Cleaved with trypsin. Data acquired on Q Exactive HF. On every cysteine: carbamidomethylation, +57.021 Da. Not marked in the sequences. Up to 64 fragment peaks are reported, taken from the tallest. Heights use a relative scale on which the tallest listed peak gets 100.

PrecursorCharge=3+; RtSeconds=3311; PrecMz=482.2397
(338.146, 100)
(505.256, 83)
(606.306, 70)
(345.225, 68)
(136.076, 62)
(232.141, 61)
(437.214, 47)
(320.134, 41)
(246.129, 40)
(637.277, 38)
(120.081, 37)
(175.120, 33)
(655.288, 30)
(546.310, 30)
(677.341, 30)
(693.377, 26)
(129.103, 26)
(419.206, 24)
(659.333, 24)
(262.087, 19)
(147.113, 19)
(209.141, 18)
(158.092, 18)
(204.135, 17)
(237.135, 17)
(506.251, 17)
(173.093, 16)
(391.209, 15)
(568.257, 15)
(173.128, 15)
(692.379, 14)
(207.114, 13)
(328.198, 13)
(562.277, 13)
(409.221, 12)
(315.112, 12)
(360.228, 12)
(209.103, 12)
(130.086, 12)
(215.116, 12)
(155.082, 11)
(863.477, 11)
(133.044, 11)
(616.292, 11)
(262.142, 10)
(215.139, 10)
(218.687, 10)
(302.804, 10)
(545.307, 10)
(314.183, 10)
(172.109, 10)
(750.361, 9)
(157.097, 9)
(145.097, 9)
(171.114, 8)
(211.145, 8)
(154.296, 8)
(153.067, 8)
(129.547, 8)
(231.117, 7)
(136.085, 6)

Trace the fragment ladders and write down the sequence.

Precursor record: m/z 482.2397 | charge 3+ | neutral mass 1443.697 Da.

y series, read from the C-terminus, beginning at water plus a proton (19.018):
y1 175.120: +156.102 = R
y2 232.141: +57.021 = G
y3 345.225: +113.084 = L/I
y4 505.256: +160.031 = C(+57.02)
y5 606.306: +101.050 = T
y6 677.341: +71.035 = A
Last y ion to whole peptide (MH+): 767.36 = a stretch that the mass alone does not identify

Take a proton (1.007) as the start and read the b series from the N-terminus:
b ion 338.146: +337.139 = a stretch that the mass alone does not identify
b ion 437.214: +99.068 = V
b ion 568.257: +131.043 = M
b ion 655.288: +87.031 = S

Across the two ladders, b 655.288 to the complement of y 677.341: 113.08 = L/I

Reading, N- to C-terminus: (337.139 Da)VMSLATCLGR (unresolved stretches are given as masses). Leu and Ile weigh the same, so both are written L.

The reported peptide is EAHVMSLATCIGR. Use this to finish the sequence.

EAH accounts for the 337.139 gap (calc. 337.139).
Total: 1443.696 Da calculated, 1443.697 Da from the precursor.

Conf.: very high, 99%
Fragment matches:
- imm. C(cam), 133.044
- y1-17, 158.092
- internal IG, 171.114
- a2, 173.093
- y1, 175.120
- internal AH, 209.103
- internal HV-28, 209.141
- y2-17, 215.116
- internal VM, 231.117
- y2, 232.141
- internal HV, 237.135
- internal TC, 262.087
- b3-18, 320.134
- y3-17, 328.198
- b3, 338.146
- y3, 345.225
- a4, 409.221
- b4-18, 419.206
- b4, 437.214
- y4, 505.256
- b5, 568.257
- y5, 606.306
- b6-18, 637.277
- b6, 655.288
- y6-18, 659.333
- y6, 677.341
- b7-18, 750.361